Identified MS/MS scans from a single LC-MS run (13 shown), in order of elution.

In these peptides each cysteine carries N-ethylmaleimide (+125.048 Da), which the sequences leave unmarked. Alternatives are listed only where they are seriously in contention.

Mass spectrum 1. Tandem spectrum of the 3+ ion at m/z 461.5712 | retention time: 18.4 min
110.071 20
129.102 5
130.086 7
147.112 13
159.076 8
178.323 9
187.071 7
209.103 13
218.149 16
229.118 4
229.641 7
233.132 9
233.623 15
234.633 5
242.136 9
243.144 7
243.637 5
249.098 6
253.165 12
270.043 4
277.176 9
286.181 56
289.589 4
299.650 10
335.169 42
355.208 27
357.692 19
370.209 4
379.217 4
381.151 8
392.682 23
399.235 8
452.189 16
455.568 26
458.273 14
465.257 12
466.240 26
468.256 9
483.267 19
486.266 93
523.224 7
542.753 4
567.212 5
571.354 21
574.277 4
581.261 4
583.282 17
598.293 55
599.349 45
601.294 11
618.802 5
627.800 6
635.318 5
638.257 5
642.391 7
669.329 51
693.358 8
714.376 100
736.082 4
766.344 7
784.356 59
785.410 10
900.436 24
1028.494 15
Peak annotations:
147.112,y1 +K
218.149,y2 +A
355.208,y3 +H
483.267,y4 +Q
242.136,y4^2
598.293,y5 +D
299.650,y5^2
669.329,y6 +A
335.169,y6^2
784.356,y7 +D
392.682,y7^2
635.318,y11^2
399.235,b3 +LRE
486.266,b4 +S
243.637,b4^2
599.349,b5 +L
714.376,b6 +D
357.692,b6^2
785.410,b7 +A
900.436,b8 +D
1028.494,b9 +Q
583.282,b10^2 +H
618.802,b11^2 +A
129.102,y1-18
130.086,y1-17
465.257,y4-18
466.240,y4-17
233.623,y4-17^2
581.261,y5-17
766.344,y7-18
253.165,b2-17
468.256,b4-18
234.633,b4-18^2
574.277,b10-18^2
458.273,a4
571.354,a5
455.568,p-18^3
159.076,int(DA-28)
187.071,int(DA)
209.103,int(HA)
229.118,int(LD)
381.151,int(DQH)
452.189,int(ADQH)
110.071,imm(H)
Rank 1: LRESLDADQHAK - firm

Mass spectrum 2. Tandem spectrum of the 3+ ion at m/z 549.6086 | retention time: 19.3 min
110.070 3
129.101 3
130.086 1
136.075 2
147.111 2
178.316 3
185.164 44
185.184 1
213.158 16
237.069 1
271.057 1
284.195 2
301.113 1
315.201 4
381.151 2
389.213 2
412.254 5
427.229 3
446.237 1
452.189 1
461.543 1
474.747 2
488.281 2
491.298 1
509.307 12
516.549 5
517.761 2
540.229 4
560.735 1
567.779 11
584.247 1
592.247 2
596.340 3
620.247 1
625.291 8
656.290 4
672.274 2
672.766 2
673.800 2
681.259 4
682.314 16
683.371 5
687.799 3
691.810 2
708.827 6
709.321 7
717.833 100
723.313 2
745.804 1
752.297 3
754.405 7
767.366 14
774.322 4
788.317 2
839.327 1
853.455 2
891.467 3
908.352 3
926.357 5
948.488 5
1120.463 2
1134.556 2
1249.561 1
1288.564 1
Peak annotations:
147.111,y1 +K
315.201,y3 +PA
412.254,y4 +P
509.307,y5 +P
596.340,y6 +S
683.371,y7 +S
754.405,y8 +A
891.467,y9 +H
446.237,y9^2
948.488,y10 +G
474.747,y10^2
1134.556,y12 +GE
567.779,y12^2
625.291,y13^2 +D
682.314,y14^2 +N
717.833,y15^2 +A
767.366,y16^2 +V
213.158,b2 +LV
284.195,b3 +A
129.101,y1-18
130.086,y1-17
673.800,y14-17^2
708.827,y15-18^2
709.321,y15-17^2
185.164,a2
301.113,int(AND)
381.151,int(GEGH)
110.070,imm(H)
Rank 1: LVANDGEGHASSPPPAK - firm

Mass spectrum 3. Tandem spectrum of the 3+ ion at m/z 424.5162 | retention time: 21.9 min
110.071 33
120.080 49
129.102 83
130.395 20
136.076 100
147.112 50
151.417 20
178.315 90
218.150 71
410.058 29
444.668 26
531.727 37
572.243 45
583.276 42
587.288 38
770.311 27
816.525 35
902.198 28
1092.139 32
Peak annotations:
147.112,y1 +K
218.150,y2 +A
583.276,y5 +YSD
572.243,y9^2
129.102,y1-18
110.071,imm(H)
120.080,imm(F)
136.076,imm(Y)
Rank 1: GAM[+15.9949]HFEYSDAK - good

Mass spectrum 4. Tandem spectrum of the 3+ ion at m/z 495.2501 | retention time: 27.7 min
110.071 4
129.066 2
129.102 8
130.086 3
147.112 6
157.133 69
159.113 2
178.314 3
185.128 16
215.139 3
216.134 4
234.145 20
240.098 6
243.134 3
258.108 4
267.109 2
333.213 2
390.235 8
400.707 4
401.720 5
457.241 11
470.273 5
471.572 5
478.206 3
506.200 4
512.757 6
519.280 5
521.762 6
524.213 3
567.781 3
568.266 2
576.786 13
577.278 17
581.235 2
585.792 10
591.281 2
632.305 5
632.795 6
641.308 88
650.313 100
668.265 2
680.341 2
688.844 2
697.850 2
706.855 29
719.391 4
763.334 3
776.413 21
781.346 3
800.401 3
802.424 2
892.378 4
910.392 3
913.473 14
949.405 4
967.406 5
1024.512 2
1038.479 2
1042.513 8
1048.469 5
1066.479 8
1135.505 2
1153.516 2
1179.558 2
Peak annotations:
147.112,y1 +K
234.145,y2 +S
333.213,y3 +V
390.235,y4 +G
519.280,y5 +E
719.391,y7 +SL
776.413,y8 +G
913.473,y9 +H
457.241,y9^2
1042.513,y10 +E
521.762,y10^2
585.792,y11^2 +Q
650.313,y12^2 +E
706.855,y13^2 +L
471.572,y13^3
185.128,b2 +AL
129.102,y1-18
130.086,y1-17
216.134,y2-18
1024.512,y10-18
512.757,y10-18^2
576.786,y11-18^2
577.278,y11-17^2
641.308,y12-18^2
697.850,y13-18^2
157.133,a2
215.139,int(LE-28)
240.098,int(EQ-18)
243.134,int(LE)
258.108,int(EQ)
267.109,int(EH)
524.213,int(EQEH)
110.071,imm(H)
Rank 1: ALEQEHGSLEGVSK - firm

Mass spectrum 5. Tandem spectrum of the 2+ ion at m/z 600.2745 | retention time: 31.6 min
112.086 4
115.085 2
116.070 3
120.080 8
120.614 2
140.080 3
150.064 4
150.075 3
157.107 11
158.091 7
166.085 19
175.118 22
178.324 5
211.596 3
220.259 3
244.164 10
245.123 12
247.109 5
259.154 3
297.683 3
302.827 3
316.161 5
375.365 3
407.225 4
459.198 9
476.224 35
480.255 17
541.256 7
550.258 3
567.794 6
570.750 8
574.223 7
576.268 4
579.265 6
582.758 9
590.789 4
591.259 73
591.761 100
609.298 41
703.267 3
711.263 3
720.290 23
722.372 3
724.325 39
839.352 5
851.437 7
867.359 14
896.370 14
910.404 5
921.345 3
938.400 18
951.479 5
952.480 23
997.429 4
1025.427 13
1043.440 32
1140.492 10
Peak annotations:
175.118,y1 +R
480.255,y4 +FAS
609.298,y5 +E
724.325,y6 +D
839.352,y7 +D
896.370,y8 +G
1043.440,y9 +F
476.224,b4
591.259,b5 +D
720.290,b6 +E
867.359,b7 +F
938.400,b8 +A
1025.427,b9 +S
157.107,y1-18
158.091,y1-17
245.123,y2-17
316.161,y3-17
459.198,b4-17
574.223,b5-17
703.267,b6-17
910.404,a8
997.429,a9
591.761,p-17^2
112.086,imm(R-17)
120.080,imm(F)
Rank 1: RFGDDEFASR - firm

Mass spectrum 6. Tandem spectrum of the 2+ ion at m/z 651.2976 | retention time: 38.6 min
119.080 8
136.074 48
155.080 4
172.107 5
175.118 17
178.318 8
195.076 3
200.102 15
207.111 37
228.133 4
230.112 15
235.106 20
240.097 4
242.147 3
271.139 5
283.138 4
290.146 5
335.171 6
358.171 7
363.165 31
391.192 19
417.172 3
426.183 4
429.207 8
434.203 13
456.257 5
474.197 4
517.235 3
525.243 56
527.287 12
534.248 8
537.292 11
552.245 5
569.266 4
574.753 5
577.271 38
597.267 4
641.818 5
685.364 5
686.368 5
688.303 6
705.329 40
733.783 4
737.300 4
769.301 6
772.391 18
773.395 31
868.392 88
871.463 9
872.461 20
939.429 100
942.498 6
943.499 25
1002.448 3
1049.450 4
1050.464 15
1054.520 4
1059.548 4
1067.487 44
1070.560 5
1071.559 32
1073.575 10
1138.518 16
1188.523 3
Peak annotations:
175.118,y1 +R
290.146,y2 +D
391.192,y3 +T
577.271,y4 +W
705.329,y5 +Q
868.392,y6 +Y
939.429,y7 +A
1067.487,y8 +Q
534.248,y8^2
1138.518,y9 +A
235.106,b2 +YA
363.165,b3 +Q
434.203,b4 +A
597.267,b5 +Y
688.303,y5-17
426.183,y6-17^2
1050.464,y8-17
525.243,y8-18^2
417.172,b4-17
207.111,a2
335.171,a3
569.266,a5
172.107,int(AQ-28)
200.102,int(AQ)
271.139,int(AQA)
136.074,imm(Y)
Rank 1: YAQAYQWTDR - firm

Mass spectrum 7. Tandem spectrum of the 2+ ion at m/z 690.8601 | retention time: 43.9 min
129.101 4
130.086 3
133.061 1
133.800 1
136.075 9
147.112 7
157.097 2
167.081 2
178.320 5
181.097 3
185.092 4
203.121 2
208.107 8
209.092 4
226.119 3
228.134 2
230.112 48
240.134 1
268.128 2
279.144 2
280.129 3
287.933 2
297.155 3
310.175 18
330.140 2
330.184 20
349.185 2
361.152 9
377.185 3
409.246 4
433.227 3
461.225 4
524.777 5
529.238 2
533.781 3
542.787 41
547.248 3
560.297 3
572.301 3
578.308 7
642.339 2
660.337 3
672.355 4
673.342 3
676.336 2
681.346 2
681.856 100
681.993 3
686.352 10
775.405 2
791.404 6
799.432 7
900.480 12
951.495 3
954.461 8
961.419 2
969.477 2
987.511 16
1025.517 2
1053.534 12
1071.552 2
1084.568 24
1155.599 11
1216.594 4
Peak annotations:
147.112,y1 +K
310.175,y2 +Y
409.246,y3 +V
572.301,y4 +Y
686.352,y5 +N
799.432,y6 +I
900.480,y7 +T
987.511,y8 +S
1084.568,y9 +P
542.787,y9^2
1155.599,y10 +A
578.308,y10^2
226.119,b2 +QP
297.155,b3 +A
1071.552,b10
129.101,y1-18
130.086,y1-17
533.781,y9-18^2
208.107,b2-18
209.092,b2-17
279.144,b3-18
280.129,b3-17
377.185,b4-17
791.404,b8-18
954.461,b9-18
1053.534,b10-18
1216.594,b11-18
681.856,p-18^2
157.097,int(PS-28)
167.081,int(PS-18)
185.092,int(PS)
228.134,int(IN)
136.075,imm(Y)
Rank 1: QPAPSTINYVYK - firm

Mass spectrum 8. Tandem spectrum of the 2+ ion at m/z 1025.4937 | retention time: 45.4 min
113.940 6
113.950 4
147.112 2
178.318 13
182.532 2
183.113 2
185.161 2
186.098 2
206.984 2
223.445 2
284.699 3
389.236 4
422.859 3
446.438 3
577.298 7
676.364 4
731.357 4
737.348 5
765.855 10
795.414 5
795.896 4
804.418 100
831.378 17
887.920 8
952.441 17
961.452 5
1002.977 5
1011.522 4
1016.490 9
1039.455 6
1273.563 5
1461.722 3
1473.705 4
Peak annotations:
147.112,y1 +K
389.236,y3 +IE
577.298,y5 +GM
676.364,y6 +V
1011.522,y9 +PHT
804.418,y14^2
1039.455,b8
1273.563,b10 +PH
1473.705,b12 +TV
737.348,b12^2
765.855,b13^2 +G
831.378,b14^2 +M
887.920,b15^2 +I
952.441,b16^2 +E
795.414,y14-18^2
795.896,y14-17^2
1016.490,p-18^2
Rank 1: CVDPNTQRPHTVGMIEK - firm

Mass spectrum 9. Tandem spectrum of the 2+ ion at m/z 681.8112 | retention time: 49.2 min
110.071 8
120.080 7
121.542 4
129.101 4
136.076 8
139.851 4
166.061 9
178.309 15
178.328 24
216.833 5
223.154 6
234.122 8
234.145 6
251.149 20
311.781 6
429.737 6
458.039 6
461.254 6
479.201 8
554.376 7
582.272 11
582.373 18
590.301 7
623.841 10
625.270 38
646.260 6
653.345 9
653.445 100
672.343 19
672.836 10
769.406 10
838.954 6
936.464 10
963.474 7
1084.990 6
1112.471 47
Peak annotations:
234.145,y2 +SK
1112.471,y9
625.270,y10^2 +H
251.149,b2 +IH
479.201,b3 +C
129.101,y1-18
223.154,a2
110.071,imm(H)
120.080,imm(F)
Rank 1: IHCGMFVSESK - good

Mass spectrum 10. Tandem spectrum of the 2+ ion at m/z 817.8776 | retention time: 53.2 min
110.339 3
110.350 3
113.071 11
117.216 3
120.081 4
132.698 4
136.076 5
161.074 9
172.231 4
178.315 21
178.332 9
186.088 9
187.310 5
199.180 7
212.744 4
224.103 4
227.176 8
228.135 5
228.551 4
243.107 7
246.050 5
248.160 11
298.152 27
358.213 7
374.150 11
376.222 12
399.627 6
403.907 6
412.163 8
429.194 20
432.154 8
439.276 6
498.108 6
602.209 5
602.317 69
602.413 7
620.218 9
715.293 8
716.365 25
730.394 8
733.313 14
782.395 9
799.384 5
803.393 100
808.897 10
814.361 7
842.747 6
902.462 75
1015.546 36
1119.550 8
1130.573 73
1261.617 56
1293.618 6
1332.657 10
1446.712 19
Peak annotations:
248.160,y2 +TK
376.222,y3 +Q
602.317,y5 +PE
716.365,y6 +N
803.393,y7 +S
902.462,y8 +V
1015.546,y9 +L
1130.573,y10 +D
1261.617,y11 +M
1332.657,y12 +A
1446.712,y14 +GG
374.150,b5
620.218,b7 +MD
733.313,b8 +L
358.213,y3-18
602.209,b7-18
715.293,b8-18
814.361,b9-18
161.074,a2
186.088,int(GGA)
Rank 1: GMGGAMDLVSNPEQTK - firm

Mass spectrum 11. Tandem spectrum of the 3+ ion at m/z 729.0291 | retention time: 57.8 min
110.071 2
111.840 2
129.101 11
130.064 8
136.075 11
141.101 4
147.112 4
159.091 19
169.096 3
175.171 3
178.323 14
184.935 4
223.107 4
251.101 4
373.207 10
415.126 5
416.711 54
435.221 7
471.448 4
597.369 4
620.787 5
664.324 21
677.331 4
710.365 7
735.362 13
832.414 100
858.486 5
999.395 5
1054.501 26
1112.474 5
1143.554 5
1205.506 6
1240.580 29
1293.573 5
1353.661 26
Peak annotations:
147.112,y1 +K
435.221,y5
664.324,y8 +GAT
735.362,y9 +A
832.414,y10 +P
416.711,y10^2
1054.501,b9
1240.580,b10 +W
620.787,b10^2
1353.661,b11 +L
677.331,b11^2
129.101,y1-18
141.101,int(PA-28)
169.096,int(PA)
159.091,imm(W)
Rank 1: KLPENVDEEWLPAGATGSSGK - good

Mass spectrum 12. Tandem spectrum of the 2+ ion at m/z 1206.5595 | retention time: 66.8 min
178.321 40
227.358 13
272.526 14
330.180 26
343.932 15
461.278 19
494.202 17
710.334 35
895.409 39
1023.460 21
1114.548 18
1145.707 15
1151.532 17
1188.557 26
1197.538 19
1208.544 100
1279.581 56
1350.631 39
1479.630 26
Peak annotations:
710.334,y8
895.409,y10 +GQ
1023.460,y11 +Q
1151.532,y13 +GA
1208.544,y14 +G
1279.581,y15 +A
1350.631,y16 +A
461.278,b4
330.180,b3-18
1197.538,p-18^2
Rank 1: FSLLLDDEEAAGGAQGQGSSSSSAK - good

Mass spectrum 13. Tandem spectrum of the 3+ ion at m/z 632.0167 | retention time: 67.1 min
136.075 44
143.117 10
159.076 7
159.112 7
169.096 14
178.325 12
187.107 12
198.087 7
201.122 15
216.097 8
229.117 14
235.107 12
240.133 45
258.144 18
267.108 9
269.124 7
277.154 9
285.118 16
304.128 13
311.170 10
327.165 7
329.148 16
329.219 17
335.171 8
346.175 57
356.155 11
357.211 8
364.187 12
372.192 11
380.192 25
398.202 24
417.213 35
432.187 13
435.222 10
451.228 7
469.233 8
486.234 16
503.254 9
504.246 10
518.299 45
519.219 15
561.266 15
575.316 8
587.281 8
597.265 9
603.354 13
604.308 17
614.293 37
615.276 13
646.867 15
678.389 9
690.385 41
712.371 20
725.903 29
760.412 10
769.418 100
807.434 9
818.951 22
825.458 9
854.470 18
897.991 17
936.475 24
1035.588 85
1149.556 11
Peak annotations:
575.316,y5
712.371,y6 +H
825.458,y7 +L
1035.588,y9 +PL
518.299,y9^2
603.354,y11^2 +GL
646.867,y12^2 +S
690.385,y13^2 +S
725.903,y14^2 +A
769.418,y15^2 +S
818.951,y16^2 +V
854.470,y17^2 +A
897.991,y18^2 +S
187.107,b2 +VS
258.144,b3 +A
357.211,b4 +V
760.412,y15-18^2
169.096,b2-18
240.133,b3-18
159.112,a2
329.219,a4
159.076,int(SA)
Rank 1: VSAVSASSGLPLLHADTLR - firm

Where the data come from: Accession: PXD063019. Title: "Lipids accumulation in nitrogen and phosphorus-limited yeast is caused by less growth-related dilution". The study covers Yarrowia lipolytica and Rhodotorula toruloides. Conditions of this sample: strain: IFO0880; material: cells; method: label-free data-dependent acquisition, Orbitrap Fusion Lumos. Protein cleavage by trypsin. For these spectra the fragmentation method was HCD.